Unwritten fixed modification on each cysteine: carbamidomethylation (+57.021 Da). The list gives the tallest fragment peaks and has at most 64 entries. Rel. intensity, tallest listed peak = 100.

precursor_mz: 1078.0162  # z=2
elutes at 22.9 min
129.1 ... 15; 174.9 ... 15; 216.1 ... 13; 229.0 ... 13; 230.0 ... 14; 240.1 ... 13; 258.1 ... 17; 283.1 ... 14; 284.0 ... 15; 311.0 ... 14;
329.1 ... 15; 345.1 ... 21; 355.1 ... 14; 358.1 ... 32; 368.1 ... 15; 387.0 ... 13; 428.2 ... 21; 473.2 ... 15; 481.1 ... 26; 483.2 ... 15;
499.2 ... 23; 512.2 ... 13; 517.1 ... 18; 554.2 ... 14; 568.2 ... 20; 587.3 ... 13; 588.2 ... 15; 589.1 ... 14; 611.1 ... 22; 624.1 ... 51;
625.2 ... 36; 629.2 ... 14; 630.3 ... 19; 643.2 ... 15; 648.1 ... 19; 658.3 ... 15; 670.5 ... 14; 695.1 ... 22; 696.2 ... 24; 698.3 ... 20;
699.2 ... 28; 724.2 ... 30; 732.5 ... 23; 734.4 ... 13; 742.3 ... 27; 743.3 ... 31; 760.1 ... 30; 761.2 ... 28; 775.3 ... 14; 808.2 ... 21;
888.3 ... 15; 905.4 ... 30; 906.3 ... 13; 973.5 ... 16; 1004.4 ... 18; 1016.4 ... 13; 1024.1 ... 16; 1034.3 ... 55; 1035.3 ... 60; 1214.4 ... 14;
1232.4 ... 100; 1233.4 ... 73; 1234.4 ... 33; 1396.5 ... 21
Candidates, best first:
  SGLSTASGVYPTPELASCTEK | 0.99
Mods: only the fixed ones | Error: +1.3 ppm | Explained intensity: 39% | Bond coverage: 10 of 20 | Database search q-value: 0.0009
Peak labels: a3 at 230.0 | b3-H2O at 240.1 | b3 at 258.1 | b4 at 345.1 | b5-H2O at 428.2 | b6-H2O at 499.2 | b6 at 517.1 | y10++ at 568.2 | y5 at 624.1 | b8-H2O at 643.2 | y6 at 695.1 | y12++ at 698.3 | b9-H2O at 742.3 | b9 at 760.1 | y7 at 808.2 | y9-H2O at 1016.4 | y9 at 1034.3 | y11 at 1232.4 | y11 isotope at 1233.4

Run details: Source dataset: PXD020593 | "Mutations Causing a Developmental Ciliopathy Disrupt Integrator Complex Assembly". The study's record names Drosophila melanogaster and Homo sapiens. Proteolytic enzyme: trypsin. Acquisition instrument: Orbitrap Fusion. MS2 resolution: low (0.5 m/z tolerance).